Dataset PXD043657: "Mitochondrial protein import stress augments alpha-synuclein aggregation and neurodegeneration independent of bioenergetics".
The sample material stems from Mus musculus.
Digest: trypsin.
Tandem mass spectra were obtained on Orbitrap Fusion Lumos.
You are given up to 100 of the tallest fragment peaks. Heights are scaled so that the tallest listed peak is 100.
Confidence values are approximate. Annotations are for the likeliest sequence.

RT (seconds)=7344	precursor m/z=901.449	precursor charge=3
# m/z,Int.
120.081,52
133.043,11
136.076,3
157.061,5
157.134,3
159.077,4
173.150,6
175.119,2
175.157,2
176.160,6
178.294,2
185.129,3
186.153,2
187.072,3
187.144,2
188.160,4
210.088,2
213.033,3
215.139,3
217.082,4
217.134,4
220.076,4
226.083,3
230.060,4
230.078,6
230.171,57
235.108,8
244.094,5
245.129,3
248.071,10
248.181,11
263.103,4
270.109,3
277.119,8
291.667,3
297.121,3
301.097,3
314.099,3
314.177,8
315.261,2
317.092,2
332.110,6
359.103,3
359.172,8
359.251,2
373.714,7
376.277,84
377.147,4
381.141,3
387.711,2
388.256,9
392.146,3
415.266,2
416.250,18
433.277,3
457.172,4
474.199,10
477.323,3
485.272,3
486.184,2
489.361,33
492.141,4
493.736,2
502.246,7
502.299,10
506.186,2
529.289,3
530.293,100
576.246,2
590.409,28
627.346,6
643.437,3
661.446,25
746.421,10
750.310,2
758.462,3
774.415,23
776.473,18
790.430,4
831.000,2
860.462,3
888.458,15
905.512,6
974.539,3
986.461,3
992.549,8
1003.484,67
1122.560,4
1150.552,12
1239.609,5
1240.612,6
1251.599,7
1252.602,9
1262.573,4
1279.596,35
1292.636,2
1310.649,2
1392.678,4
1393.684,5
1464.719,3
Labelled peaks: 120.08 Imm-F | 133.04 Imm-C(cam) | 157.13 int(IA-CO) | 159.08 int(AS) | 185.13 int(IA) | 187.07 int(DA) | 187.14 int(TI-CO) | 215.14 int(TI) | 217.08 int(SE) | 217.13 int(PF-CO) | 220.08 int(SC[Carbamidomethyl]-CO) | 230.06 int(SC[Carbamidomethyl]-H2O) | 230.08 int(ND) | 230.17 tag ion | 235.11 int(DF-CO) | 245.13 int(PF) | 248.07 int(SC[Carbamidomethyl]) | 263.10 int(DF) | 277.12 int(FE) | 314.10 int(SED-H2O) | 332.11 int(SED) | 359.17 int(NPF) | 359.25 y1-NH3 | 376.28 y1 | 377.15 int(FND) | 388.26 a1 | 392.15 int(DFE) | 416.25 b1 | 474.20 int(PFND) | 489.36 y2 | 492.14 int(C[Carbamidomethyl]SED) | 502.30 a2 | 506.19 int(NDFE) | 530.29 b2 | 590.41 y3 | 627.35 b3 | 643.44 y4-H2O | 661.45 y4 | 746.42 a4 | 750.31 int(PFNDFE) | 758.46 y5-H2O | 774.42 b4 | 776.47 y5 | 860.46 a5 | 888.46 b5 | 905.51 y6 | 974.54 y7-H2O | 986.46 b6-NH3 | 992.55 y7 | 1003.48 b6 | 1122.56 a7 | 1150.55 b7 | 1239.61 y9 | 1240.61 y9 13C | 1251.60 a8 | 1252.60 a8 13C | 1262.57 b8-NH3 | 1279.60 b8 | 1292.64 y10-H2O | 1310.65 y10 | 1392.68 b9 | 1393.68 b9 13C
Peptide: [TMT6plex]-WNPFNDFEIASC[Carbamidomethyl]SEDATIK[TMT6plex] (99%)
Molecular formula: C115[13C]8H182N26[15N]2O38S | Calculated monoisotopic mass: 2701.3100 Da | Intensity explained: 86% | Backbone bonds with an ion: 17 of 18 | Taxon: Mus musculus | Order not shown by the fragments: S11-C12